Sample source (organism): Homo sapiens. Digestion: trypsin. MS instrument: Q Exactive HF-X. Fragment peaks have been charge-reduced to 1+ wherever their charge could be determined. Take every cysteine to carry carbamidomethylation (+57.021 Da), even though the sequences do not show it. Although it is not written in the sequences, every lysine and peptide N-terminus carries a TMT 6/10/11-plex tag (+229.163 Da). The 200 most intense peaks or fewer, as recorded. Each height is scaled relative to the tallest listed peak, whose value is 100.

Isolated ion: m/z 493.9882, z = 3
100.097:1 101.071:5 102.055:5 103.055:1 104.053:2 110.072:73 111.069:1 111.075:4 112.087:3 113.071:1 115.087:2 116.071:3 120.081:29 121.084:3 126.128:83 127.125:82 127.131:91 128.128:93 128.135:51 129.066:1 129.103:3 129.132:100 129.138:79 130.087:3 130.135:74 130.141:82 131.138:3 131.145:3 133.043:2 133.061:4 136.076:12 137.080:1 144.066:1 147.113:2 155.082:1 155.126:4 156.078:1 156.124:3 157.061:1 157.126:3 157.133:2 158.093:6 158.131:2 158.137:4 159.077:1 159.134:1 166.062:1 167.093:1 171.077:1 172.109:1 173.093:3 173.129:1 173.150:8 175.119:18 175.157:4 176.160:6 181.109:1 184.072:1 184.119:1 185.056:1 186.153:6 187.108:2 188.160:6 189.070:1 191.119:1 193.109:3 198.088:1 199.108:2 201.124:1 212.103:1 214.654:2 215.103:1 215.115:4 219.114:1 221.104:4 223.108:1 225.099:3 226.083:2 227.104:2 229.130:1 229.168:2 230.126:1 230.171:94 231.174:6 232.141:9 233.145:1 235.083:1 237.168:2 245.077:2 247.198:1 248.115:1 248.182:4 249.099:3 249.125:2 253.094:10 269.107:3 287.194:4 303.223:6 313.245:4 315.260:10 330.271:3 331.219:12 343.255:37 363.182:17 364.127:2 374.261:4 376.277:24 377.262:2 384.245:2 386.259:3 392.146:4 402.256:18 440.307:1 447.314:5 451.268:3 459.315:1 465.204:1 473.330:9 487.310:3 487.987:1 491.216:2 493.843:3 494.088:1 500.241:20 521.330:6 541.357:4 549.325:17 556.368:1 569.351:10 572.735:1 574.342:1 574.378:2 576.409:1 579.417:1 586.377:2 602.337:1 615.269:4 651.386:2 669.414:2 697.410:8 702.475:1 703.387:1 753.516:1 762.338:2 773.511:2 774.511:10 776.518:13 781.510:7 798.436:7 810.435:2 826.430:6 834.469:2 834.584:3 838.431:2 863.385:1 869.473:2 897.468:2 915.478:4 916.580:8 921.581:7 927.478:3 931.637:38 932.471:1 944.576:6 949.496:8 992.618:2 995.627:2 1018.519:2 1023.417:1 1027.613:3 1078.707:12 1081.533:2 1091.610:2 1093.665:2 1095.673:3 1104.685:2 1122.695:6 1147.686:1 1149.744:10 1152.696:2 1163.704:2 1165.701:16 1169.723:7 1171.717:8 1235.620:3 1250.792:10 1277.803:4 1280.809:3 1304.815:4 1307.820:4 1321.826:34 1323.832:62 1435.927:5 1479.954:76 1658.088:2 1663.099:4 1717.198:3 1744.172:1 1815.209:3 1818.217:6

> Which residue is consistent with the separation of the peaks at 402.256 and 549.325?
Taking the difference yields 147.069, in agreement with phenylalanine (F), residue mass 147.068.

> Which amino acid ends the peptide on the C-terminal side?
K, lysine.

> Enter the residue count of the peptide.
Residues: 7.

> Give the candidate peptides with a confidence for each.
{"TAFPTKK": 0.95}

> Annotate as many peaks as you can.
mz,ion
120.081,immonium F
121.084,immonium F isotope
126.128,reporter
127.125,reporter
127.131,reporter
128.128,reporter
128.135,reporter
129.132,reporter
129.138,reporter
130.135,reporter
130.141,reporter
131.138,reporter
131.145,reporter
230.171,intact tag
231.174,intact tag isotope
303.223,a1
331.219,b1
374.261,a2
376.277,y1
384.245,b2-H2O
402.256,b2
487.987,prec-H2O+++
521.330,a3
549.325,b3
834.584,y3
931.637,y4
1078.707,y5
1104.685,b6
1149.744,y6
1479.954,prec

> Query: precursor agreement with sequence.
The calculated m/z equals 493.9883; accordingly, the error equals -0.1 ppm.

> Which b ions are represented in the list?
b1, b2, b3 and b6.

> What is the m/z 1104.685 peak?
m/z 1104.685 is identified as b6, representing the first 6 residues (TAFPTK), charge 1+.